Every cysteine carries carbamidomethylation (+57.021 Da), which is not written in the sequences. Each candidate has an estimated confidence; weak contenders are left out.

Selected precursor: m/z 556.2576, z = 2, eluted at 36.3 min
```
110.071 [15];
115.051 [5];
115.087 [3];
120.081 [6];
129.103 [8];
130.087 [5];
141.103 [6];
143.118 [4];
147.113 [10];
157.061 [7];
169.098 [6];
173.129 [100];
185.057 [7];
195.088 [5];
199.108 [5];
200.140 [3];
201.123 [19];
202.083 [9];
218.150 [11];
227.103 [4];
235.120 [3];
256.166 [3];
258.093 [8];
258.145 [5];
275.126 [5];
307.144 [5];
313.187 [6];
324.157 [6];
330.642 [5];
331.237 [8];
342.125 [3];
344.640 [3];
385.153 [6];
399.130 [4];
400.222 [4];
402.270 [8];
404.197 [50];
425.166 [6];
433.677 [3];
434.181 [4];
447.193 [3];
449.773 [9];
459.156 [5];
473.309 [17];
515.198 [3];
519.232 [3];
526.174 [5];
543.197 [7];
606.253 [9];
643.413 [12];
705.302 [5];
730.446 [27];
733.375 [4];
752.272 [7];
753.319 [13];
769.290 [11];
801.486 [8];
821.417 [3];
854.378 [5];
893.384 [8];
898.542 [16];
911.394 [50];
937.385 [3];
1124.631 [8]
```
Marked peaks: y1 147.113, y2 307.144, y3 404.197, y5 606.253, y6 753.319, y7 854.378, y8 911.394, b2 201.123, b3 258.145, y1-H2O 129.103, y1-NH3 130.087, y8-H2O 893.384, y8-H2O^2 447.193, a2 173.129, int(PC) 258.093, F immonium 120.081
Sequence: SIGTFSDPCK 0.99
PTMs: only the fixed ones
Elemental formula: C47H74N12O17S
Share of listed intensity explained: 49%
Cleavages seen: 7 of 9
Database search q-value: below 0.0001
Species: Homo sapiens
Order taken from the database: S1-I2, S6-D7

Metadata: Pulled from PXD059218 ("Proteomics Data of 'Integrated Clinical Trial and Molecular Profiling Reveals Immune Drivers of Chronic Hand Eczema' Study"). The origin of the sample is Homo sapiens. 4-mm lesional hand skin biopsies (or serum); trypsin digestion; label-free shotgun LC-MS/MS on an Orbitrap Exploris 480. Conditions of this sample: material: skin. Proteolytic enzyme: trypsin. The instrument was Orbitrap Exploris 480, and the fragmentation method was HCD.